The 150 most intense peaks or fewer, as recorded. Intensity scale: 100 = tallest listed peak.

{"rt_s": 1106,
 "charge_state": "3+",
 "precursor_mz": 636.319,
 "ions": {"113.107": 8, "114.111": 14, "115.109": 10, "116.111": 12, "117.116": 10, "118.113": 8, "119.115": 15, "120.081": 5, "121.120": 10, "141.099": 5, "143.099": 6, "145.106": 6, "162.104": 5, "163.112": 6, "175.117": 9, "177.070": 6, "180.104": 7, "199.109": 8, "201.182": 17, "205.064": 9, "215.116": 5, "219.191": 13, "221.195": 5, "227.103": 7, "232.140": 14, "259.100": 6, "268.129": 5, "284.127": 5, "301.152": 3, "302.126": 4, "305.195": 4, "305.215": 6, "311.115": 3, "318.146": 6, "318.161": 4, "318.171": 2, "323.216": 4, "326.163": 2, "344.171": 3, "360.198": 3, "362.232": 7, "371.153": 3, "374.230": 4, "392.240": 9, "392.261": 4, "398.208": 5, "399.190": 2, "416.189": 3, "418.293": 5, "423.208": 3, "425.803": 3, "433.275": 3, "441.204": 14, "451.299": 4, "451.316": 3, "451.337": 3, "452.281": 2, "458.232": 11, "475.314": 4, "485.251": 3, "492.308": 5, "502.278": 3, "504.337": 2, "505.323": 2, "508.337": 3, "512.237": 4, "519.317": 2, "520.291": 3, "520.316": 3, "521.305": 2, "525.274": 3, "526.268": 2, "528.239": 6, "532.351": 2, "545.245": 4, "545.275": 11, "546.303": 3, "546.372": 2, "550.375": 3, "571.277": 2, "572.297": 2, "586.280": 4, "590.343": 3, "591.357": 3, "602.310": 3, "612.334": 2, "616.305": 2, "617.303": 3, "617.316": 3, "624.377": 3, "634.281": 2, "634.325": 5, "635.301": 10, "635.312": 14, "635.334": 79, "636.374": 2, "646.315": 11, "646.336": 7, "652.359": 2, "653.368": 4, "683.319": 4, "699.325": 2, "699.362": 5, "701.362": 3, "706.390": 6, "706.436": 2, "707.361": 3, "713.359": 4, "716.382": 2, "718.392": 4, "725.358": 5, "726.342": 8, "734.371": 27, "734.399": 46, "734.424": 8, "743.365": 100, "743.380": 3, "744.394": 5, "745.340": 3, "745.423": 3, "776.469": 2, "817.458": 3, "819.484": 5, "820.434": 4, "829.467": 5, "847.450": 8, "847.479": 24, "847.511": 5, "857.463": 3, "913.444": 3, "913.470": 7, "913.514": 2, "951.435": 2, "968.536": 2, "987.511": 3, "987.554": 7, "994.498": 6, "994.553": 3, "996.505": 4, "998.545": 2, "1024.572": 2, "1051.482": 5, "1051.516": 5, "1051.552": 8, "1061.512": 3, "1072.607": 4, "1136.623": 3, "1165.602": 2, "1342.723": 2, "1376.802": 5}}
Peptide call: [iTRAQ8plex]-SQDVIM[Oxidation]GLPTSPEGR, near certain
PTMs: an iTRAQ 8-plex tag on the N-terminus and oxidation on M6
Monoisotopic mass: 1905.9773 Da
Backbone bonds with an ion: 12 of 14
Peak assignments: 113.107 [tag reporter] | 114.111 [tag reporter] | 115.109 [tag reporter] | 116.111 [tag reporter] | 117.116 [tag reporter] | 118.113 [tag reporter] | 119.115 [tag reporter] | 121.120 [tag reporter] | 175.117 [y1] | 177.070 [M[Oxidation]G-CO internal] | 199.109 [PT internal] | 205.064 [M[Oxidation]G internal] | 215.116 [y2-NH3] | 227.103 [PE internal] | 232.140 [y2] | 284.127 [PEG internal] | 305.215 [tag ion] | 318.146 [IM[Oxidation]G internal] | 360.198 [VIM[Oxidation] internal] | 371.153 [SPEG internal] | 392.240 [b1] | 441.204 [y4-NH3] | 458.232 [y4] | 492.308 [a2] | 502.278 [b2-H2O] | 512.237 [PTSPE internal] | 520.291 [b2] | 528.239 [y5-NH3] | 545.275 [y5] | 617.316 [b3-H2O] | 646.315 [y6] | 716.382 [b4-H2O] | 725.358 [y7-H2O] | 726.342 [y7-NH3] | 734.399 [b4] | 743.365 [y7] | 819.484 [a5] | 829.467 [b5-H2O] | 847.479 [b5] | 913.470 [y9] | 994.498 [b6] | 996.505 [y10-CH4SO] | 1051.552 [b7]

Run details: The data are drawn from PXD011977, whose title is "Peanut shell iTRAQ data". Material from Arachis hypogaea was analysed. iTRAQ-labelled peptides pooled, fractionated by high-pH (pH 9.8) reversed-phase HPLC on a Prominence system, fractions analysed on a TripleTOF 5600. The protease here was trypsin. The experiment used TripleTOF 5600 as its mass spectrometer.